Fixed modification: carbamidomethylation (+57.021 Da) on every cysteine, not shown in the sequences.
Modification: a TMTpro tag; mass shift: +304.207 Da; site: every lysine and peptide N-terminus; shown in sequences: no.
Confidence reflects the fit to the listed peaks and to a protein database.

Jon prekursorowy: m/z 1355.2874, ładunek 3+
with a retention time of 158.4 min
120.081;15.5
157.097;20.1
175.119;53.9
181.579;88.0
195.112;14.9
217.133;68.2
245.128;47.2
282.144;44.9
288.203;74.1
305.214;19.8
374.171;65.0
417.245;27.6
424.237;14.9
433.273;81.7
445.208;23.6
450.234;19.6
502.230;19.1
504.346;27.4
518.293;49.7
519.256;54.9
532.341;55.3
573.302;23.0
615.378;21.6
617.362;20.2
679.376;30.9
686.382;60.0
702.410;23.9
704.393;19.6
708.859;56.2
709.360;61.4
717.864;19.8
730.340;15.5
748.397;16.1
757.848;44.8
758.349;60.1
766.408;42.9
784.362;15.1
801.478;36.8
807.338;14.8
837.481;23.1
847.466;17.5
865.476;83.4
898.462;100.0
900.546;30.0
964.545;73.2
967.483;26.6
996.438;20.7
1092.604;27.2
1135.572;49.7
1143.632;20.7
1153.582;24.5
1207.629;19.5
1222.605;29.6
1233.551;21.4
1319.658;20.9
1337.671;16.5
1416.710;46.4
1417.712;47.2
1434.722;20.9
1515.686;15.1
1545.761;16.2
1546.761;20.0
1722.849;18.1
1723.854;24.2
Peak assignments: 898.462 = y(8)-H3PO4; 865.476 = b(5); 433.273 = b(1); 288.203 = y(2); 964.545 = b(6); 217.133 = internal PF-CO; 374.171 = internal PFE; 758.349 = y(14)-H2O(2+) M+1; 686.382 = y(6)-H3PO4; 532.341 = b(2); 175.119 = y(1); 518.293 = y(4); 245.128 = internal PF; 282.144 = internal PPS; 757.848 = y(14)-H2O(2+); 766.408 = b(4); 801.478 = b(5)-CH4SO; 679.376 = b(3); 900.546 = b(6)-CH4SO; 417.245 = y(3); 504.346 = a(2); 1092.604 = b(7); 1153.582 = y(11)-H3PO4; 702.410 = b(4)-CH4SO; 445.208 = internal PFEA; 837.481 = a(5); 615.378 = b(3)-CH4SO; 1233.551 = y(11)-H2O; 1434.722 = y(14)-H3PO4; 1319.658 = b(9)-NH3; 996.438 = y(8); 1143.632 = b(8)-CH4SO; 617.362 = y(5); 157.097 = internal GV; 305.214 = whole tag; 717.864 = y(14)-H3PO4(2+); 450.234 = internal PPSPA; 1207.629 = b(8); 502.230 = internal PFEAG; 847.466 = b(5)-H2O; 1337.671 = y(13)-H3PO4; 748.397 = b(4)-H2O; 120.081 = F immonium; 784.362 = y(6); 195.112 = internal PP
Sequences that fit:
#1 QVM(+15.99)SVVQDEES(+79.97)GLPFEAGVEPPSPASPDS(+79.97)VTELR (prob. 0.80)
#2 QVM(+15.99)SVVQDEESGLPFEAGVEPPSPAS(+79.97)PDS(+79.97)VTELR (prob. 0.10)
#3 QVM(+15.99)SVVQDEESGLPFEAGVEPPS(+79.97)PASPDS(+79.97)VTELR (prob. 0.10)
The peaks do not settle the modification site.
Protein: Protein Niban 2 (Niban2, Q8R1F1)
Residues: 625-658

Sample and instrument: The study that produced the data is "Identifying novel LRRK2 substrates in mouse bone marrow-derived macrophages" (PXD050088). Source species: Mus musculus. The study asks how the Parkinson's disease-linked LRRK2 G2019S variant, and a kinase-dead D1994A mutant, change LRRK2 substrate phosphorylation in mouse bone marrow-derived macrophages after lysosomal damage. Wild-type and mutant macrophages, untreated or treated with LLOMe, were compared by TMTpro 16-plex proteomics and phosphoproteomics with four replicates per condition. Sample conditions: material: bone marrow-derived macrophages. The peptides result from digestion with trypsin. For these measurements the instrument was Orbitrap Eclipse and fragmentation was done by HCD.